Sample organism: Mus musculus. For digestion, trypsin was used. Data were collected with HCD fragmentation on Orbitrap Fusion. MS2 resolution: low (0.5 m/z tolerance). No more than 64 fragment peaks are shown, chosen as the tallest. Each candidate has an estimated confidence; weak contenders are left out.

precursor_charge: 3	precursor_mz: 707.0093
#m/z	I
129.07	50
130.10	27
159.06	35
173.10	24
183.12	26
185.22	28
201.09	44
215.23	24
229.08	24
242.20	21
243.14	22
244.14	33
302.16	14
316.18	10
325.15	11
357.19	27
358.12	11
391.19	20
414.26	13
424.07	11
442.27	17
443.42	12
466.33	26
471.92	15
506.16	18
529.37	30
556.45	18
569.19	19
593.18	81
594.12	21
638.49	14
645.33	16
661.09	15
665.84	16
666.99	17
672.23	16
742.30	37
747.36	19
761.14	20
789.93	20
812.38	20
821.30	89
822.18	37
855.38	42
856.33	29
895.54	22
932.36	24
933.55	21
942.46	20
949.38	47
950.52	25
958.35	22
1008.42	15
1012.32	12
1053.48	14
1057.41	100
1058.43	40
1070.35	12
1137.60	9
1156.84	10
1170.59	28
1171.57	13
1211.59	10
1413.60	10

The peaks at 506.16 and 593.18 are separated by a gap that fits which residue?
The residue matching the gap of 87.02 is serine (S), residue mass 87.03.

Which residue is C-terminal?
Arginine, written R.

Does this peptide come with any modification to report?
No, none to report.

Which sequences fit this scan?
VEERDLLSDLQDISDSER, 0.99

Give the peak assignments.
m/z 201.09: a2+
m/z 229.08: b2+
m/z 391.19: y3+
m/z 471.92: b8++
m/z 506.16: y4+
m/z 529.37: b9++
m/z 593.18: y5+
m/z 594.12: y5+ isotope
m/z 742.30: b6+
m/z 821.30: y7+
m/z 822.18: y7+ isotope
m/z 855.38: b7+
m/z 856.33: b7+ isotope
m/z 932.36: y8-NH3+
m/z 942.46: b8+
m/z 949.38: y8+
m/z 950.52: y8+ isotope
m/z 1057.41: b9+
m/z 1058.43: b9+ isotope
m/z 1170.59: b10+
m/z 1171.57: b10+ isotope
m/z 1413.60: b12+

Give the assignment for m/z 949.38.
The signal at m/z 949.38 corresponds to y8+, namely the last 8 residues (QDISDSER), charge 1+.

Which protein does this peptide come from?
Cyclin-dependent kinase 11B (Cdk11b, P24788), residues 257 to 274.

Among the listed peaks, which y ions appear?
y3, y4, y5, y7 and y8.